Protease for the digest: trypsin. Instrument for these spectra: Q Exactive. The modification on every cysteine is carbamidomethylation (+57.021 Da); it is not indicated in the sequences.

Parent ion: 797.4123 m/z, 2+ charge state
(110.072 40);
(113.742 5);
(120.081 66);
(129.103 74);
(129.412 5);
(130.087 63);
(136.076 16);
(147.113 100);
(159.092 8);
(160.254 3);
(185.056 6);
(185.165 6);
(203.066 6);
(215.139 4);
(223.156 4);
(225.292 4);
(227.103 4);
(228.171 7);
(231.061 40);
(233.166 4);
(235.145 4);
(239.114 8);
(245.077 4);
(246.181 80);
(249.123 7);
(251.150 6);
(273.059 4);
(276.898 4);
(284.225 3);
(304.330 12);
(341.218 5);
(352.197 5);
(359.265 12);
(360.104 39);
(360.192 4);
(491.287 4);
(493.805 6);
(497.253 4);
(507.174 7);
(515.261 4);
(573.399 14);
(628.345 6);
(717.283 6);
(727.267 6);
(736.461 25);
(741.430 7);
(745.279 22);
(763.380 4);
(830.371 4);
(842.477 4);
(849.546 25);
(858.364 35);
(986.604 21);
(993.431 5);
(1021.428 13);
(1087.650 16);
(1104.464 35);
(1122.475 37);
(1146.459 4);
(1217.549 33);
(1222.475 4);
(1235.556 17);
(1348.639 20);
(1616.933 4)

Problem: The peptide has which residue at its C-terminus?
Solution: Lysine (K)

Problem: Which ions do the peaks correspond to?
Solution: 110.072 -> immonium H, 120.081 -> immonium F, 129.103 -> y(1)-H2O, 130.087 -> y(1)-NH3, 136.076 -> immonium Y, 147.113 -> y(1), 203.066 -> a(2), 215.139 -> int TL, 223.156 -> int HL-CO, 228.171 -> y(2)-H2O, 231.061 -> b(2), 239.114 -> int TH, 245.077 -> int DE, 246.181 -> y(2), 249.123 -> int FT, 251.150 -> int HL, 352.197 -> int THL, 359.265 -> y(3), 360.104 -> b(3), 491.287 -> int LYTL, 493.805 -> y(8)^2+, 507.174 -> b(4), 515.261 -> int THLY, 573.399 -> y(5), 717.283 -> a(6), 727.267 -> b(6)-H2O, 736.461 -> y(6), 745.279 -> b(6), 830.371 -> a(7), 849.546 -> y(7), 858.364 -> b(7), 986.604 -> y(8), 993.431 -> a(8), 1021.428 -> b(8), 1087.650 -> y(9), 1104.464 -> b(9)-H2O, 1122.475 -> b(9), 1217.549 -> b(10)-H2O, 1235.556 -> b(10), 1348.639 -> b(11)

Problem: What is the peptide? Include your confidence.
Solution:
1. DDEFTHLYTLIVK: high

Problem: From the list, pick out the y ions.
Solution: y1, y2, y3, y5, y6, y7, y8 and y9.

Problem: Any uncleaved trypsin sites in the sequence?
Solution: No, none.

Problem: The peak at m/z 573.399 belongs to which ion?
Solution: m/z 573.399 is due to y(5), that is, the last 5 residues (TLIVK), charge 1+.